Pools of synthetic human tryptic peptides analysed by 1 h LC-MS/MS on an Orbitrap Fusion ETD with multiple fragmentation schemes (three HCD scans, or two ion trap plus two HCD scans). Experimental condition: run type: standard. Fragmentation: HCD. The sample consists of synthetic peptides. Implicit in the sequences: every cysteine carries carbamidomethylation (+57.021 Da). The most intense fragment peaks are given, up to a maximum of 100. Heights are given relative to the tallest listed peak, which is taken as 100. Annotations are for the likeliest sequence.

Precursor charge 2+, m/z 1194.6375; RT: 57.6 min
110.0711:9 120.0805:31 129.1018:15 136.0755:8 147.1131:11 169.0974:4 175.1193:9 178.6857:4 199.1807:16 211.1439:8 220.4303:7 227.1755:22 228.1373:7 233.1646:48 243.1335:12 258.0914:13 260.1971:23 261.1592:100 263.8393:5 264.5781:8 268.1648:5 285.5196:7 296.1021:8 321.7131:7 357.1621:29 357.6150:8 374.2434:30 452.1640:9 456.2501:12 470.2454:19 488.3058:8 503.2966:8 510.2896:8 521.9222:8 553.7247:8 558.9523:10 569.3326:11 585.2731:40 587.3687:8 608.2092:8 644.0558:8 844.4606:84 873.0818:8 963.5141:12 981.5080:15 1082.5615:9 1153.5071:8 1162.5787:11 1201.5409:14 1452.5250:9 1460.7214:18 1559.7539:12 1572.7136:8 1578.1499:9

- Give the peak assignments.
  * 110.0711 = immonium H
* 120.0805 = immonium F
* 129.1018 = y1-H2O
* 136.0755 = immonium Y
* 147.1131 = y1
* 199.1807 = int LL-CO
* 227.1755 = int LL
* 233.1646 = a2
* 243.1335 = int LE
* 258.0914 = int PC
* 260.1971 = y2
* 261.1592 = b2
* 374.2434 = b3
* 470.2454 = int PCVL
* 488.3058 = y4
* 585.2731 = int PCVLD
* 587.3687 = y5
* 844.4606 = y7
* 963.5141 = y8-H2O
* 981.5080 = y8
* 1082.5615 = y9
* 1460.7214 = y12

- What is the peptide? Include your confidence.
  FLLLENVVSQYTHPCVLDLK
Probability: 0.99

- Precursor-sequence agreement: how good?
  Calculation gives m/z 1194.6352, hence an error of +1.9 ppm.

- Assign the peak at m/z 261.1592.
  m/z 261.1592 corresponds to b2, i.e. the first 2 residues (FL), charge 1+.